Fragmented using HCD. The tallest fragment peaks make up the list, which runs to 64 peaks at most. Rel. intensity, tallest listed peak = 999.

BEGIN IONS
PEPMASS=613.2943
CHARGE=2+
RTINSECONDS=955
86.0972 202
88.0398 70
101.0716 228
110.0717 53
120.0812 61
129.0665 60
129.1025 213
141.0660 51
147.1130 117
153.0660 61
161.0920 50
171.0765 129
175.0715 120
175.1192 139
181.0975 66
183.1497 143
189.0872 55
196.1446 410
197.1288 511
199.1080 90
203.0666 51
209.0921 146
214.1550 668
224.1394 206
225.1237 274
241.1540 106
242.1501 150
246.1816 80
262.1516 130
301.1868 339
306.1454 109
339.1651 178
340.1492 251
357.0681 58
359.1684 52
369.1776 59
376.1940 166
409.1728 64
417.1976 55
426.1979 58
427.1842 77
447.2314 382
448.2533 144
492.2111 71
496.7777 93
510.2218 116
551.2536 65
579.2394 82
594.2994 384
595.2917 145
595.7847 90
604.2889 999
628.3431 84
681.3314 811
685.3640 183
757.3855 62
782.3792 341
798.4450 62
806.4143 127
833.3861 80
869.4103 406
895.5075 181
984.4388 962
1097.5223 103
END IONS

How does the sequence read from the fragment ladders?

The 2+ precursor at m/z 613.2943 corresponds to a neutral mass of 1224.574 Da.

For the y series, read from the C-terminus and start from water plus a proton (19.018):
y1 175.1192: +156.1014 = R
y2 262.1516: +87.0324 = S
y3 376.1940: +114.0424 = N
y4 447.2314: +71.0374 = A
y5 594.2994: +147.0680 = F
y6 681.3314: +87.0320 = S
y7 782.3792: +101.0478 = T
y8 869.4103: +87.0311 = S
y9 984.4388: +115.0285 = D
y10 1097.5223: +113.0835 = L/I
From the last y ion up to MH+: 128.06 = Q

The sequence assigned to this spectrum is QLDSTSFANSR, and its computed mass is 1224.573 Da. These steps cannot tell L from I.

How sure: 0.99
Ion assignments: 175.1192 = y(1), 262.1516 = y(2), 376.1940 = y(3), 447.2314 = y(4), 594.2994 = y(5), 681.3314 = y(6), 782.3792 = y(7), 869.4103 = y(8), 984.4388 = y(9), 1097.5223 = y(10), 242.1501 = b(2), 359.1684 = y(3)-NH3, 224.1394 = b(2)-H2O, 225.1237 = b(2)-NH3, 339.1651 = b(3)-H2O, 340.1492 = b(3)-NH3, 426.1979 = b(4)-H2O, 427.1842 = b(4)-NH3, 101.0716 = a(1), 214.1550 = a(2), 604.2889 = precursor-H2O 2+, 161.0920 = internal ST-CO, 171.0765 = internal ST-H2O, 175.0715 = internal DS-CO, 189.0872 = internal ST, 203.0666 = internal DS, 306.1454 = internal SFA, 417.1976 = internal LDST, 86.0972 = imm(L/I), 88.0398 = imm(D), 120.0812 = imm(F)